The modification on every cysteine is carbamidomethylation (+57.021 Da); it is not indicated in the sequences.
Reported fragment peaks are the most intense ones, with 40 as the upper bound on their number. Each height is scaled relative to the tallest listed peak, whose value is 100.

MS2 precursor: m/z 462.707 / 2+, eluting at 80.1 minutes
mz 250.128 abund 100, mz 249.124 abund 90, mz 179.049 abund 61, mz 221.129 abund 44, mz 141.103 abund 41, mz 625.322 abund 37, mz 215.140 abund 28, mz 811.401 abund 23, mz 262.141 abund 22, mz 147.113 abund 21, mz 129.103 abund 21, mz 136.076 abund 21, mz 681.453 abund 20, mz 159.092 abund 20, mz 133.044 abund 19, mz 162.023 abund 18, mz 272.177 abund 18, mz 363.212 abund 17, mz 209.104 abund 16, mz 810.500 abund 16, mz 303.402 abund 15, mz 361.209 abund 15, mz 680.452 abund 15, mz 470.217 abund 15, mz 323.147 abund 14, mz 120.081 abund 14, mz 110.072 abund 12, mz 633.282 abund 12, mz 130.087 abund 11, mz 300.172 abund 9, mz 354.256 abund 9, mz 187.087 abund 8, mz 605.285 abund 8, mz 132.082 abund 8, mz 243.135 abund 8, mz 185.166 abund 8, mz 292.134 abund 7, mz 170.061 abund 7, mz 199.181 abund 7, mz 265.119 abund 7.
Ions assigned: 179.049 y1 | 292.134 y2 | 209.104 b2 | 323.147 b3 | 470.217 b4 | 633.282 b5 | 605.285 a5 | 110.072 imm(H) | 120.081 imm(F) | 133.044 imm(C(cam)) | 136.076 imm(Y)
Leading candidate: AHNFYLC, 98%
Modifications: only the fixed ones; Elemental formula: C42H57N11O11S; Theoretical neutral mass: 923.3960 Da; Explained intensity: 23%; From protein: Cellular repressor of E1A-stimulated genes CREG (CREG, O76804); Precursor neutral mass: 923.399 Da; Peptide ends: one end was not made by the enzyme; Order not shown by the fragments: A1-H2

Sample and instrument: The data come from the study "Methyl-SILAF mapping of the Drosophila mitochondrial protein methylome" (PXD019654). Sample from Drosophila melanogaster. Larvae grown on holidic food with light or isotope-labelled serine; total larval proteins reduced, alkylated, trypsin-digested, desalted on C18; LC-MS/MS on Q Exactive HF. Enzyme: trypsin. Fragmented by HCD.